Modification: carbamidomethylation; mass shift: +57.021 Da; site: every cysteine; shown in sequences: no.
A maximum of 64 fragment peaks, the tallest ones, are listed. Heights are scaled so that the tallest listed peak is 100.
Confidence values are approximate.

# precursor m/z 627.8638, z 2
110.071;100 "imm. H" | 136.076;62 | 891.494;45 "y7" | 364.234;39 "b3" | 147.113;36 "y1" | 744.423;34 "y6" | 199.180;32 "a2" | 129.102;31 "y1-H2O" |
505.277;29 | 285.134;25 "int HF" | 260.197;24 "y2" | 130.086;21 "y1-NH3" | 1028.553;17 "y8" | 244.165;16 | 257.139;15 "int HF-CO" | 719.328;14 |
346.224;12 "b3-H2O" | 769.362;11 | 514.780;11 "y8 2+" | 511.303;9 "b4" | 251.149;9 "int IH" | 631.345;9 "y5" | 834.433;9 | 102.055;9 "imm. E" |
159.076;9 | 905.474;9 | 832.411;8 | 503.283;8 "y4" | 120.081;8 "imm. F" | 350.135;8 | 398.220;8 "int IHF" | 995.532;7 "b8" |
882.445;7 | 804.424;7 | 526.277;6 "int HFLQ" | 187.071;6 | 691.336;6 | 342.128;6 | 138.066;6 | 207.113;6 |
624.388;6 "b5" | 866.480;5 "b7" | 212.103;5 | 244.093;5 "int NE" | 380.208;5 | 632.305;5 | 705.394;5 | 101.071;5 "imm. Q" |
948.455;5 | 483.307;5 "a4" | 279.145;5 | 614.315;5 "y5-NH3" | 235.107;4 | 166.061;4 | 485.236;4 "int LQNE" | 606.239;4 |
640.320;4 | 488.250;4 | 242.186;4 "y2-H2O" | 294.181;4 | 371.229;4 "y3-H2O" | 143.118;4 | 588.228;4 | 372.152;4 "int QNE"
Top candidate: LIHFLQNELK
Probability correct: 99%
Not ruled out: none
Molecular formula: C59H95N15O15
Calculated monoisotopic mass: 1253.7132 Da
Precursor mass error: -0.1 ppm
Explained intensity: 67%
Backbone bonds with an ion: 8 of 9
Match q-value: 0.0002
Protein match: Isocitrate dehydrogenase [NADP] (icd, P56063)
Species: Helicobacter pylori
Observed mass: 1253.713 Da
Stretches of unproven order: none

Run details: The study profiles the whole proteomes of 7 Helicobacter pylori strains by LC-MS/MS. It searches the data against a non-redundant tryptic peptide database built from 52 sequenced H. pylori genomes, so that strains without a sequenced genome can also be analysed. Strains are clustered by proteome profile and compared with genome-based clustering, and phosphorylation sites are identified. Conditions of this sample: organism: Helicobacter pylori. Proteins were digested with trypsin.